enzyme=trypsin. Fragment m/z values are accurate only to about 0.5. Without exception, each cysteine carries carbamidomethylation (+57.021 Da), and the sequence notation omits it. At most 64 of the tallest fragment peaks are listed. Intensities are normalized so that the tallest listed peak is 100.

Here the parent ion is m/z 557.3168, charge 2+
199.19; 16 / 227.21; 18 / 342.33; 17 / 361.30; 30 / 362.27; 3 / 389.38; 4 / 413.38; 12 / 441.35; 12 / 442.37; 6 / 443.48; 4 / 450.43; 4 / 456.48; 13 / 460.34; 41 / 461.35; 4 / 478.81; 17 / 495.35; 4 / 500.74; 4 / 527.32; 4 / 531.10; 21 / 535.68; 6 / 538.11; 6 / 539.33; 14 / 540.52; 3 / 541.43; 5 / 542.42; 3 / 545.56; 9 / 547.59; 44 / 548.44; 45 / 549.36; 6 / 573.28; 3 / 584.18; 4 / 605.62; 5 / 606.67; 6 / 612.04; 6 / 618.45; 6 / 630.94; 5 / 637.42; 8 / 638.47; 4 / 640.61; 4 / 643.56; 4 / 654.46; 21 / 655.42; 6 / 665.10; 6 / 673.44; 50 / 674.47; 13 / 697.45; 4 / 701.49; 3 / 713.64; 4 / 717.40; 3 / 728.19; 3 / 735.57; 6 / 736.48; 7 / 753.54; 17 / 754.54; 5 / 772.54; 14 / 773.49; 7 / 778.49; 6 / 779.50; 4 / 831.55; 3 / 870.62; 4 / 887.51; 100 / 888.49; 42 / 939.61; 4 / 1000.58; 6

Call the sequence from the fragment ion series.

With a charge of 2+, the precursor at m/z 557.3168 amounts to 1112.619 Da as a neutral molecule.

Here is the y series, read from the C-terminus and starting from water plus a proton (19.018):
y? 361.30: +342.28 = a gap that could be R + W
y? 460.34: +99.04 = V
y? 673.44: +213.10 = a gap that could be G + R, or N + V
y? 772.54: +99.10 = V
y? 887.51: +114.97 = D
y? 1000.58: +113.07 = L/I
Going from the last y ion to the whole peptide (MH+): 113.05 = L/I

From a start of one proton (1.007), the b ions read from the N-terminal end:
b2 227.21: +226.20 = a gap that could be E + P, or L/I + L/I
b3 342.33: +115.12 = D
b4 441.35: +99.02 = V
b6 654.46: +213.11 = a gap that could be G + R, or N + V
b7 753.54: +99.08 = V
b? 939.61: +186.07 = a gap that could be W, or A + D, or E + G, or S + V
Whole peptide (MH+, less water) minus the last b ion: 156.01 = R

What the steps support is LLDV[213.11 Da]V[186.07 Da]R; they leave the rest open. L stands for leucine or isoleucine, which have the same mass.

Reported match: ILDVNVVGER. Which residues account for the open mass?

213.11 = NV (calculated 213.111)
186.07 = GE (calculated 186.064)
The whole peptide comes to 1112.619 Da, against 1112.619 measured.

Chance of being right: 0.99
Assigned peaks: 199.19 a2, 227.21 b2, 342.33 b3, 361.30 y3, 362.27 y3+i, 413.38 a4, 441.35 b4, 460.34 y4, 461.35 y4+i, 541.43 y5-H2O, 548.44 parent-H2O(2+), 637.42 b6-NH3, 638.47 b6-NH3+i, 654.46 b6, 673.44 y6, 674.47 y6+i, 735.57 b7-H2O, 736.48 b7-NH3, 753.54 b7, 772.54 y7, 773.49 y7+i, 887.51 y8, 888.49 y8+i, 939.61 b9, 1000.58 y9